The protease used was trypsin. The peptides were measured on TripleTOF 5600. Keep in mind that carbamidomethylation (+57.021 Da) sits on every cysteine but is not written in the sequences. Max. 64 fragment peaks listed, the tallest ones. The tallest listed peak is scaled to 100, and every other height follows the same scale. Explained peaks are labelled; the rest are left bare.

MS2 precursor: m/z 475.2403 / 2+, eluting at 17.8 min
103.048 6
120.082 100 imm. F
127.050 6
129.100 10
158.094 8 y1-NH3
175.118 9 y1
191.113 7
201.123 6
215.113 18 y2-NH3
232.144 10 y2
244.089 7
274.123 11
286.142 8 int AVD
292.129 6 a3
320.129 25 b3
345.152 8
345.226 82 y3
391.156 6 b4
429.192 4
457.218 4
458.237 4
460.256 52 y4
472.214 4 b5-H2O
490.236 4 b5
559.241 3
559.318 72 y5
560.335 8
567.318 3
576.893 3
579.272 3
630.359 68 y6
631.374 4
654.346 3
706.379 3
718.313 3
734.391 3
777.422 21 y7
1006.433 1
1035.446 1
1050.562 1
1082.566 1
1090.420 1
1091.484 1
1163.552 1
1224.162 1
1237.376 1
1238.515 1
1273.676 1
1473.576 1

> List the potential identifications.
GDFAVDIGR
Confidence in the match: 0.99

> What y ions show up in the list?
y1, y2, y3, y4, y5, y6 and y7.

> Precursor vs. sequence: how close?
-0.5 ppm, based on a calculated m/z of 475.2405.

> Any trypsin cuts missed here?
None.